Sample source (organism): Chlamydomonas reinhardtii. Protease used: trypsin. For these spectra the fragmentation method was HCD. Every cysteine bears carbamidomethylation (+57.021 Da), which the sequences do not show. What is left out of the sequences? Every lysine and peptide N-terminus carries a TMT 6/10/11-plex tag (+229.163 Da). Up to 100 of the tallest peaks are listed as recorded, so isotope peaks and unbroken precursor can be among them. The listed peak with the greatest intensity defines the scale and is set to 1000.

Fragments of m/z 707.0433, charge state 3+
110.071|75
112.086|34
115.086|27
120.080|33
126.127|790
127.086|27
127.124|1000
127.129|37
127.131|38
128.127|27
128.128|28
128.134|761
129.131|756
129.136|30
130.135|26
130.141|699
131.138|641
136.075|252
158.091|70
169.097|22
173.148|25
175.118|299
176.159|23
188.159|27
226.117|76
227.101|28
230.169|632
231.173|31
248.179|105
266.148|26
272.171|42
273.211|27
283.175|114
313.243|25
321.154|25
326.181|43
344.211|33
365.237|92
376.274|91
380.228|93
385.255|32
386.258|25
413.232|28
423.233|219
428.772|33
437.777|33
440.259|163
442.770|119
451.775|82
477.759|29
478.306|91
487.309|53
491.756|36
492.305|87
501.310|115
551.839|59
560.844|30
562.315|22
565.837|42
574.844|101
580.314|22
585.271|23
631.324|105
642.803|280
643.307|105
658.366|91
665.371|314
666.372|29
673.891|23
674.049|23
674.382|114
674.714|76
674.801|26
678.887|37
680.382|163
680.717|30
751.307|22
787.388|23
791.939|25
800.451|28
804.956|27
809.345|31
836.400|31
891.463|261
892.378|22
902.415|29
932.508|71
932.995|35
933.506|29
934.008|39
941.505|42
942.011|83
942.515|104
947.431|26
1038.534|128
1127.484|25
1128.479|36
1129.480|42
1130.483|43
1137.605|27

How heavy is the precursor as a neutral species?
2118.108 Da, calculated as (m/z − 1.00728) × 3.

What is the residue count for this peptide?
Residues: 15.

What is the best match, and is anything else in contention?
GGS[+79.9663]NKVFPEPQPPAR
Est. probability: 99%

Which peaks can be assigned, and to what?
112.086 -> immonium R-NH3; 120.080 -> immonium F; 126.127 -> reporter ion; 127.124 -> reporter ion; 127.129 -> reporter ion; 127.131 -> reporter ion; 128.127 -> reporter ion; 128.128 -> reporter ion; 128.134 -> reporter ion; 129.131 -> reporter ion; 129.136 -> reporter ion; 130.135 -> reporter ion; 130.141 -> reporter ion; 131.138 -> reporter ion; 158.091 -> y1-NH3; 175.118 -> y1; 230.169 -> tag ion; 231.173 -> tag ion 13C; 266.148 -> internal PPA; 326.181 -> y3-NH3; 344.211 -> b2; 413.232 -> b3-H3PO4; 423.233 -> y4-NH3; 440.259 -> y4; 442.770 -> b5-H3PO4²⁺; 491.756 -> b5²⁺; 492.305 -> b6-H3PO4²⁺; 565.837 -> b7-H3PO4²⁺; 665.371 -> y6; 666.372 -> y6 13C; 674.382 -> precursor-H3PO4³⁺; 674.714 -> precursor-H3PO4³⁺ 13C; 678.887 -> b9-H3PO4²⁺; 804.956 -> y12²⁺; 891.463 -> y8; 1038.534 -> y9; 1137.605 -> y10

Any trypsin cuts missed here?
The count is 1, after K5.

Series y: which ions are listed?
y1, y4, y6, y8, y9, y10 and y12.

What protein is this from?
Ion transport domain-containing protein (CHLRE_02g112200v5, A0A2K3E314), residues 1815 to 1829.